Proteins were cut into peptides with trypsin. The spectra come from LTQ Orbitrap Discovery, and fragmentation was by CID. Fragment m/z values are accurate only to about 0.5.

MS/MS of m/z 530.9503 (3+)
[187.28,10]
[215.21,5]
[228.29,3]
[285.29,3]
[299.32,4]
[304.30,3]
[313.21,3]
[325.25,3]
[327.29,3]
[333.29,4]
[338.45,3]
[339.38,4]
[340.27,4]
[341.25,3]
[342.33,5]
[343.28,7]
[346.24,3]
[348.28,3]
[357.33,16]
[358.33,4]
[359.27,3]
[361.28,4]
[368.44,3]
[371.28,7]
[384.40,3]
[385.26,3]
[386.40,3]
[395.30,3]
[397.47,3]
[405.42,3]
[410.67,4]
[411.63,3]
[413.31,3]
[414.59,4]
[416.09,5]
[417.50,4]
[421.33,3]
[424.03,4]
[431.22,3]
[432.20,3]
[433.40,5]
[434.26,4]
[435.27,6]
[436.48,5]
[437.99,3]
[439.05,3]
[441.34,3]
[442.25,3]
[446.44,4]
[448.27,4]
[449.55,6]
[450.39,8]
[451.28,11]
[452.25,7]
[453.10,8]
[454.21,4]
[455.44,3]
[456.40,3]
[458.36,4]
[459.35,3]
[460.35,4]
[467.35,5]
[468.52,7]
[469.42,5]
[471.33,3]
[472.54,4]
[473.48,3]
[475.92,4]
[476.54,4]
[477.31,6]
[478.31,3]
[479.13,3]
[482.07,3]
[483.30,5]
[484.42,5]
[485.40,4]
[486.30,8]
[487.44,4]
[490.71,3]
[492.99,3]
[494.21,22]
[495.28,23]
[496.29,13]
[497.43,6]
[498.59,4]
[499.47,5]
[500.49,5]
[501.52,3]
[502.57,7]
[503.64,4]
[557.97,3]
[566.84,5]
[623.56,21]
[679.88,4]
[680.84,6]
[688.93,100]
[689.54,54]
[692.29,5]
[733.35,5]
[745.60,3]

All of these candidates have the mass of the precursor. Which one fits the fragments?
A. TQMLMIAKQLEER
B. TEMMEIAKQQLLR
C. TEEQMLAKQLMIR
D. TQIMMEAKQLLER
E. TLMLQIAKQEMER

E, sequence TLMLQIAKQEMER. Matched ions (b and y): 6 for A, 5 for B, 2 for C, 6 for D and 14 for E.

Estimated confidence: 0.99
Peak identities: 187.28 is a2; 215.21 is b2; 346.24 is b3; 435.27 is y3; 450.39 is b8(2+); 494.21 is y8-NH3(2+) or y8-H2O(2+); 623.56 is y10(2+); 688.93 is y11(2+); 692.29 is y5